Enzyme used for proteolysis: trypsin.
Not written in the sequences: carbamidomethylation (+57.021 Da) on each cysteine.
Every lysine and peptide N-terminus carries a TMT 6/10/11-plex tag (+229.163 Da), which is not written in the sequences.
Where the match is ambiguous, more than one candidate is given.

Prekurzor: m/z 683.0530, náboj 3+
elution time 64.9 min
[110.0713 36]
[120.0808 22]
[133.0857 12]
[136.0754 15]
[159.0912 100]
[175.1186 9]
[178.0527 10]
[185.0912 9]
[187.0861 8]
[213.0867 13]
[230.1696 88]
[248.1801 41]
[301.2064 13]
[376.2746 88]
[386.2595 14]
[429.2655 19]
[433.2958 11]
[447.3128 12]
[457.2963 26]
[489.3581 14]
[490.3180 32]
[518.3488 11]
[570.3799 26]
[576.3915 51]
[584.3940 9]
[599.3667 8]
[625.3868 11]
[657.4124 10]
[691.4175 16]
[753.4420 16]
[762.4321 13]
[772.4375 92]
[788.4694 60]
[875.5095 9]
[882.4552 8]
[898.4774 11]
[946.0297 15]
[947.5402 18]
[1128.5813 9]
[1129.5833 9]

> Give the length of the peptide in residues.
15 residues long.

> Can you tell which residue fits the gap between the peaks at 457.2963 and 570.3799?
Gap of 113.0836 observed, consistent with residue mass 113.0841 for leucine or isoleucine (L/I).

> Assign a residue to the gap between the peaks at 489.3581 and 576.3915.
The step is 87.0334; serine (S) has residue mass 87.0320 and matches it.

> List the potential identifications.
GVALSDWSTLPDSLK
Match probability: 0.99

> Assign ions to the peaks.
y1+ at 376.2746; y2+ at 489.3581; y3+ at 576.3915; y4+ at 691.4175; y5+ at 788.4694; b2+ at 386.2595; b3+ at 457.2963; b4+ at 570.3799; b5+ at 657.4124; b6+ at 772.4375; b9-H2O+ at 1128.5813; internal PD-CO at 185.0912; internal PD at 213.0867; immonium W at 159.0912; cleaved tag at 230.1696; b9-H2O+ 13C at 1129.5833

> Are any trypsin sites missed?
No, none.

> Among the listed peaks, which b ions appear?
b2, b3, b4, b5 and b6.